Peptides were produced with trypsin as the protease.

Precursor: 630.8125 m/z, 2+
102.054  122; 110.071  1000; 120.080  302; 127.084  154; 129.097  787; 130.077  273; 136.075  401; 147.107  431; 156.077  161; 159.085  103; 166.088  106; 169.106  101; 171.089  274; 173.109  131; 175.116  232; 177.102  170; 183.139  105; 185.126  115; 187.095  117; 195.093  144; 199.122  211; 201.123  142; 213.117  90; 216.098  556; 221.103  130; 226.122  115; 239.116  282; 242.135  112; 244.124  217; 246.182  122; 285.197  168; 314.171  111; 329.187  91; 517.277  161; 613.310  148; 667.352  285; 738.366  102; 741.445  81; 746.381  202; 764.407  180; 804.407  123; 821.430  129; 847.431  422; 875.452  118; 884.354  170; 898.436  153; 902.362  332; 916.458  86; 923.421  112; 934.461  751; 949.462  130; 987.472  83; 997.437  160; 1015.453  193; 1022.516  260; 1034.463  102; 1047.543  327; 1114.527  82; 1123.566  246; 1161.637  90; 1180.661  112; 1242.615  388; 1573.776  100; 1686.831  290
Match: HTFANSEDLVK
Assignment confidence: 99%
Formula: C55H85N15O19 | Monoisotopic mass: 1259.6146 Da | Precursor error: -3.3 ppm | Intensity explained: 26% | Backbone bonds with an ion: 7 of 10 | Observed mass: 1259.610 Da
Annotated peaks:
| m/z | ion |
|---|---|
| 110.071 | imm. H |
| 902.362 | b8 |
| 120.080 | imm. F |
| 239.116 | b2 |
| 1022.516 | y9 |
| 1123.566 | y10 |
| 1015.453 | b9 |
| 884.354 | b8-18 |
| 997.437 | b9-18 |
| 221.103 | b2-18 |
| 804.407 | y7 |
| 246.182 | y2 |
| 875.452 | y8 |
| 1114.527 | b10 |